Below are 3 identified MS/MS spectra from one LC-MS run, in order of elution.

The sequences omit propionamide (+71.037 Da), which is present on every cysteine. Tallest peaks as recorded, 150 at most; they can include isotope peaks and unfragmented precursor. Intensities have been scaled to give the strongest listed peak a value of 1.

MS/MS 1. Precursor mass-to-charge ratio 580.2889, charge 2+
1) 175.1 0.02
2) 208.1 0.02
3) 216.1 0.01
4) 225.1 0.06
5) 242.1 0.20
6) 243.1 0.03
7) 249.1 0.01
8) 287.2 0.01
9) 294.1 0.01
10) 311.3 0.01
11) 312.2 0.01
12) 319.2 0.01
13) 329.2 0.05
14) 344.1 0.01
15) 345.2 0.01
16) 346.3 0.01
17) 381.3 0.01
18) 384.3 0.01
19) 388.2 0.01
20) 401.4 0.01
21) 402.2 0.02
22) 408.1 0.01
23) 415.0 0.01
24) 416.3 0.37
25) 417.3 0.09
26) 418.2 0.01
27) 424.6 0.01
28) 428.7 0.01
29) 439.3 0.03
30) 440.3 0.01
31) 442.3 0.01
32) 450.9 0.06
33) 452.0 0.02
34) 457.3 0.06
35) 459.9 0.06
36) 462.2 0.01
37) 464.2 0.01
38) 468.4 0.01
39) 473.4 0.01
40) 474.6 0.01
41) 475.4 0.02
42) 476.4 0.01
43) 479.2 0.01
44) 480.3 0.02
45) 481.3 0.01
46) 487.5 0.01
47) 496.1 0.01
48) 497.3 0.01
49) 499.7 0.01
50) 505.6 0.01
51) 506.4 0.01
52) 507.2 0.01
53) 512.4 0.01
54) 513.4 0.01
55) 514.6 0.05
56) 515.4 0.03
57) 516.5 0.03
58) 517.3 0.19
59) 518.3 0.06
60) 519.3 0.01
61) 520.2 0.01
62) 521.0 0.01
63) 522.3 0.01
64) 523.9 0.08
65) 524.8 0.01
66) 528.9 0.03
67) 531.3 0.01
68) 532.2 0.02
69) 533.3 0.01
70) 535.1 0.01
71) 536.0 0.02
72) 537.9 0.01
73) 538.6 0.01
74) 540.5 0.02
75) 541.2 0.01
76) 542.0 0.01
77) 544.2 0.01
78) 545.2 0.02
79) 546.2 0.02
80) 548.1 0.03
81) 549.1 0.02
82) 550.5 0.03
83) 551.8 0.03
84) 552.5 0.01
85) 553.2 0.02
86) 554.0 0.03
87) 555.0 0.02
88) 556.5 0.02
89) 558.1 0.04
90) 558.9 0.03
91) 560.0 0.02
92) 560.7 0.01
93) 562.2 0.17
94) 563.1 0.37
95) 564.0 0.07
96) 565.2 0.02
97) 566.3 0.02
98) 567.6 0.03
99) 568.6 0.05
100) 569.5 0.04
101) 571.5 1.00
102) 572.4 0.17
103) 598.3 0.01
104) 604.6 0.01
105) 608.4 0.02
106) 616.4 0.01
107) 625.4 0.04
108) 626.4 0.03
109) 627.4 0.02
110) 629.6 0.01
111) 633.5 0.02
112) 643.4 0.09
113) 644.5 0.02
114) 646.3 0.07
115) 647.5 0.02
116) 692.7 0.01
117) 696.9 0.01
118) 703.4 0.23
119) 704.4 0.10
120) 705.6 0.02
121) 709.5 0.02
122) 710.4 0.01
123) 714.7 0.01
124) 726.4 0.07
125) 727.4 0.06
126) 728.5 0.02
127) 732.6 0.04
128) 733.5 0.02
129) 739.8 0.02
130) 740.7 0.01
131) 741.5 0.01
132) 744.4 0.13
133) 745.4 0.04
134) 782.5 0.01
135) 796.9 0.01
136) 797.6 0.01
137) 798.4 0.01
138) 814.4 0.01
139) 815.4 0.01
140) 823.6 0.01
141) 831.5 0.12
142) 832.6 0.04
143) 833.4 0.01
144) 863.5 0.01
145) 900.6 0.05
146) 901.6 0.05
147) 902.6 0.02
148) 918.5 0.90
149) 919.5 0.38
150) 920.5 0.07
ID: LQSQGETPGSR (99%)
PTMs: none
Chemical formula: C46H78N16O19
Explained intensity: 61%
Stretches of unproven order: P8-R11
Ion assignments:
- b2-NH3, 225.1
- b2, 242.1
- b3, 329.2
- y4, 416.3
- y4 iso1, 417.3
- b4-H2O, 439.3
- b4-H2O iso1, 440.3
- b4, 457.3
- y5, 517.3
- y5 iso1, 518.3
- y10^2, 523.9
- p-H2O^2, 571.5
- b6-H2O, 625.4
- b6, 643.4
- b6 iso1, 644.5
- y6, 646.3
- y6 iso1, 647.5
- y7, 703.4
- y7 iso1, 704.4
- b7-H2O, 726.4
- b7, 744.4
- b7 iso1, 745.4
- y8, 831.5
- y8 iso1, 832.6
- y9-H2O, 900.6
- y9, 918.5
- y9 iso1, 919.5

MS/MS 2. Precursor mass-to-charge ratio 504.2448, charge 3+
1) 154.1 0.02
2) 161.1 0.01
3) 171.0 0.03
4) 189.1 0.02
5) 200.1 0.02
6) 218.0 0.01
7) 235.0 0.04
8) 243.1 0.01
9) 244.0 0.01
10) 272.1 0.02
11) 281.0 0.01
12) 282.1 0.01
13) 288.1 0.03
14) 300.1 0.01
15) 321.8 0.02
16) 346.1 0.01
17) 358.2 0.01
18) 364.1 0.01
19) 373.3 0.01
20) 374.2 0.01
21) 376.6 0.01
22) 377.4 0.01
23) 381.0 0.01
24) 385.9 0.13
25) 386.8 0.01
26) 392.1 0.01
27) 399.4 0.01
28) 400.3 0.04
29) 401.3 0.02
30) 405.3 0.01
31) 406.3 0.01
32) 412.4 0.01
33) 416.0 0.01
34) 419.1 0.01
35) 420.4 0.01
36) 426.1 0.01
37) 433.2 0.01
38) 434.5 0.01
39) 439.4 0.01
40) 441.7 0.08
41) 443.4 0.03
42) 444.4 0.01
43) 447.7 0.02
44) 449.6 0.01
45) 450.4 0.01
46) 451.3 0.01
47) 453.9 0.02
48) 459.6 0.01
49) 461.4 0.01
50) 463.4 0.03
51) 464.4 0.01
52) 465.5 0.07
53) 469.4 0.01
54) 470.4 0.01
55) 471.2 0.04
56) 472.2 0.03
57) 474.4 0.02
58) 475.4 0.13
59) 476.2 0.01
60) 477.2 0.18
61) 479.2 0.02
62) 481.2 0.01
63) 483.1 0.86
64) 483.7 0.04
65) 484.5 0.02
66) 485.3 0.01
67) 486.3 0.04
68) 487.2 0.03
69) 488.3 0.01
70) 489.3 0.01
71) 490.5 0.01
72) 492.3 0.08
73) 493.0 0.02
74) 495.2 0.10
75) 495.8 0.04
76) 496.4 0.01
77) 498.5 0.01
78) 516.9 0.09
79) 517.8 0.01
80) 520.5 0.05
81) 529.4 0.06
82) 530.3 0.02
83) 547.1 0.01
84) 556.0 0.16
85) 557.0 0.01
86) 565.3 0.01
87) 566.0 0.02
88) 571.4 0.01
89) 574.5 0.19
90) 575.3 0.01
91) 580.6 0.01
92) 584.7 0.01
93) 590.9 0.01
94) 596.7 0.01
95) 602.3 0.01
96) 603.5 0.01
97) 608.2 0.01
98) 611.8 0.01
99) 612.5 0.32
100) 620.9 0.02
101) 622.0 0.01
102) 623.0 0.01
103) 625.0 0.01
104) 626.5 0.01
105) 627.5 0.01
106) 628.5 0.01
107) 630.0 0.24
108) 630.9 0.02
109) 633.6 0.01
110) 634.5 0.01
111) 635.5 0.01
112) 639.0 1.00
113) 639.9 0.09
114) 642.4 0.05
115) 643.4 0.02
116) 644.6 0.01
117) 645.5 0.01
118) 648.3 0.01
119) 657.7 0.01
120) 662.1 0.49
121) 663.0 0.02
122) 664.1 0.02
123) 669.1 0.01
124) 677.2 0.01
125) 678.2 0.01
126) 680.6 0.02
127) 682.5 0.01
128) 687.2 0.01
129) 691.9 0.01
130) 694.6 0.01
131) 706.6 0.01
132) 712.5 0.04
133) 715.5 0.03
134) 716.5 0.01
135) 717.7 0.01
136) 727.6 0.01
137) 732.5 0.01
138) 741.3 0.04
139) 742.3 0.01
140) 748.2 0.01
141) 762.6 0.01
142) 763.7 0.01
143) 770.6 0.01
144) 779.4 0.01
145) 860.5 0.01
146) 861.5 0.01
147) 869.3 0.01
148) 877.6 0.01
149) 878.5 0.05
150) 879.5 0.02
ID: SM[+15.9949]EDFDKLEKPR (99%)
PTMs: oxidation on M2
Chemical formula: C64H103N17O23S
Explained intensity: 52%
Stretches of unproven order: P11-R12
Ion assignments:
- b2, 235.0
- y2, 272.1
- y6^2, 385.9
- y3, 400.3
- y7^2, 443.4
- y11^3, 475.4
- b4, 479.2
- b8-H2O^2 or b8-NH3^2, 483.1
- y8^2, 516.9
- y4, 529.4
- y4 iso1, 530.3
- b9^2, 556.0
- y9^2, 574.5
- y10-H2O^2, 630.0
- y10^2, 639.0
- y5, 642.4
- y5 iso1, 643.4
- y11^2, 712.5
- b6, 741.3
- b6 iso1, 742.3

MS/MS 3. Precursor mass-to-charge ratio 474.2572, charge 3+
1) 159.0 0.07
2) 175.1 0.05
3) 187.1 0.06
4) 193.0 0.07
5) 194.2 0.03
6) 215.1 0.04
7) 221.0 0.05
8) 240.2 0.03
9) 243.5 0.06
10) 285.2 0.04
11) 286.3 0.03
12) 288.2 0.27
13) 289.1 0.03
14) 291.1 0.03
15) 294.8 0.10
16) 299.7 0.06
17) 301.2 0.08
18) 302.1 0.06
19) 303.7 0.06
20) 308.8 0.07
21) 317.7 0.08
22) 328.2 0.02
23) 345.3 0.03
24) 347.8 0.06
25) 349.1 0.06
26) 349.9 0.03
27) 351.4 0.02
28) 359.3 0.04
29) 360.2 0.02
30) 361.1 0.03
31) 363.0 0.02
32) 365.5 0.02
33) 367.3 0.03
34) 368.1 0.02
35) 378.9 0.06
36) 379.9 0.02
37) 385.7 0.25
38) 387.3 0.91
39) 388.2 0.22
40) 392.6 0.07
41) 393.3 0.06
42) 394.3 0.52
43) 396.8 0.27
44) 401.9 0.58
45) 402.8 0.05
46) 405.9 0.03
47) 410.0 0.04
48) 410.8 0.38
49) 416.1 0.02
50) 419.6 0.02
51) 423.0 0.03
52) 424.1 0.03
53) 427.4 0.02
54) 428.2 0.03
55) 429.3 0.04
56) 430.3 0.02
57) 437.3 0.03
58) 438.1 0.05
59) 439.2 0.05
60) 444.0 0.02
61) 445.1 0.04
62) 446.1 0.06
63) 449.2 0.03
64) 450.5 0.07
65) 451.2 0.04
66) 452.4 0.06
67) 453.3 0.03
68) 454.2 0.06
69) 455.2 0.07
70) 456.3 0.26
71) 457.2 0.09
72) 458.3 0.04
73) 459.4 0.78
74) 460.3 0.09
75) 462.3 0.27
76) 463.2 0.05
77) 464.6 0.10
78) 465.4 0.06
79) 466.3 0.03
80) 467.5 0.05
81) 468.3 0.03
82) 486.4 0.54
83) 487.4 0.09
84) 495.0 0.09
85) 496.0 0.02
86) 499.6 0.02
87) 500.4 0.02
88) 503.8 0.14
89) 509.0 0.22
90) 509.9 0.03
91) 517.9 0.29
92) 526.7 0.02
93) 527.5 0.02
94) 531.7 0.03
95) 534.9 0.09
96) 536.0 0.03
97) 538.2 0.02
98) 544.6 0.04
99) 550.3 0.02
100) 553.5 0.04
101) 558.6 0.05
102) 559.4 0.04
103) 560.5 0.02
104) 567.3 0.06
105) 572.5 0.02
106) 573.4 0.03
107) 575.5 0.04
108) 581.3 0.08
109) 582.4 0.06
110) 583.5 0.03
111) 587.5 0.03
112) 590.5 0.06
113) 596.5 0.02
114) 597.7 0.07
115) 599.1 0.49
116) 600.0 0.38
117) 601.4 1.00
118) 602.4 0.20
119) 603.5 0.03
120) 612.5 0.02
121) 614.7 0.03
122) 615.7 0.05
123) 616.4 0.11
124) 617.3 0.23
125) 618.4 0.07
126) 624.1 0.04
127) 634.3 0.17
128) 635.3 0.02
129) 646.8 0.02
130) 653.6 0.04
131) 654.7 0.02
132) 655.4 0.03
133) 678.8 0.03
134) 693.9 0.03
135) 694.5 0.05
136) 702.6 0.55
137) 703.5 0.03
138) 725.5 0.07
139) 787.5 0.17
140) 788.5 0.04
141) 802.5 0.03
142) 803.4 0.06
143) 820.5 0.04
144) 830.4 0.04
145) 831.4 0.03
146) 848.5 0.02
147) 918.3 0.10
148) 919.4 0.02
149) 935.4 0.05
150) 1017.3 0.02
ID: QKETFWDVVLR (99%)
PTMs: none
Chemical formula: C66H101N17O18
Explained intensity: 44%
Stretches of unproven order: Q1-F5
Ion assignments:
- y1, 175.1
- y2, 288.2
- y5^2, 301.2
- y6-NH3^2 or y6-H2O^2, 385.7
- y3, 387.3
- y3 iso1, 388.2
- y6^2, 394.3
- b6-H2O^2, 401.9
- b6^2, 410.8
- y4, 486.4
- y4 iso1, 487.4
- b8-H2O^2, 509.0
- b8^2, 517.9
- y5, 601.4
- y5 iso1, 602.4
- b5-H2O, 616.4
- b5-NH3, 617.3
- b5-NH3 iso1, 618.4
- b5, 634.3
- b5 iso1, 635.3
- y6, 787.5
- y6 iso1, 788.5
- b6, 820.5
- b7, 935.4

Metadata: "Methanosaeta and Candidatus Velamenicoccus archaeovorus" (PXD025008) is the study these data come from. The sample: run type: fraction series; organism: Methanosaeta and Candidatus Velamenicoccus archaeovorus (enrichment culture); material: cells; medium: methanogenic medium with limonene as carbon source; fraction: gel slice 10. Digest: trypsin. Fragmentation by CID; spectra measured on LTQ Orbitrap Velos. Fragment masses are of low resolution, good to about 0.5 m/z.